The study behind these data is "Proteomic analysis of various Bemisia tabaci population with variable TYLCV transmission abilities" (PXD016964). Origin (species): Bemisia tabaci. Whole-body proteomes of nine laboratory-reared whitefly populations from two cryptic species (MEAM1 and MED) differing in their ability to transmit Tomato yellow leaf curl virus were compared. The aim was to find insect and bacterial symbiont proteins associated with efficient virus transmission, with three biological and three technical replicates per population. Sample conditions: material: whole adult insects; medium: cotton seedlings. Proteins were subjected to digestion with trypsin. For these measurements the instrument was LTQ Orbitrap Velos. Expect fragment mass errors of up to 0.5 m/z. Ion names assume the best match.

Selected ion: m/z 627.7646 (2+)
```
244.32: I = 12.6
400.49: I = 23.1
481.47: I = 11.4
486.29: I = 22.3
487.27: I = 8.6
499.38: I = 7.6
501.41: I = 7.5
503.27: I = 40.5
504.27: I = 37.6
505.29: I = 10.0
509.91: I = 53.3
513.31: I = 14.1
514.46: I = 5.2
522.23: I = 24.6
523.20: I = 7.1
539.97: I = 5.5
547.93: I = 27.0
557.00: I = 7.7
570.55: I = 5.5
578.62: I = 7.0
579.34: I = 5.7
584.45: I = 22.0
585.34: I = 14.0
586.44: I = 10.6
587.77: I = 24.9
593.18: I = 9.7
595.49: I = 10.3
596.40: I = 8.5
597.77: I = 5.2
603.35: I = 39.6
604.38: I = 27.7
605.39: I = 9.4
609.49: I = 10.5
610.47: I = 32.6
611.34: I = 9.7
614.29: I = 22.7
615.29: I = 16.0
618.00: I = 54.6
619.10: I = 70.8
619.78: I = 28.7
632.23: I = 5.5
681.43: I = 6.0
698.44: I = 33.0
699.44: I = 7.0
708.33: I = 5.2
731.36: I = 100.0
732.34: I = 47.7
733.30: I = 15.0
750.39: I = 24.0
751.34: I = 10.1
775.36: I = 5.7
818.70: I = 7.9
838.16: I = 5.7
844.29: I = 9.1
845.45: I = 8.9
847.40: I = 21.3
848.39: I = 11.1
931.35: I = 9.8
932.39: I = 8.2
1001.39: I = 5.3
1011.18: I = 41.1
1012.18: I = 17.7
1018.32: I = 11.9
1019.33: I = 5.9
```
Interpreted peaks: 244.32 [y2], 400.49 [y3], 513.31 [y4], 698.44 [y6], 847.40 [y7], 481.47 [y8 2+], 1018.32 [y9], 509.91 [y9 2+], 584.45 [y10 2+], 557.00 [b5], 1011.18 [b9], 681.43 [y6-NH3], 1001.39 [y9-NH3], 539.97 [b5-NH3], 838.16 [b8-NH3], 619.10 [prec-H2O 2+], 514.46 [y4 isotope], 699.44 [y6 isotope], 848.39 [y7 isotope], 1012.18 [b9 isotope], 1019.33 [y9 isotope]
Suggested sequence: SC[+45.9877]GNC[+45.9877]ANLRPK
Certainty: near certain
Calculated mass: 1253.5137 Da; Protein match: Ubiquitin-ribosomal protein eL40 fusion protein (BEMITA_LOCUS8414, A0A9P0F5B5); Location: 114-124; Stretches of unproven order: A6-N7, P10-K11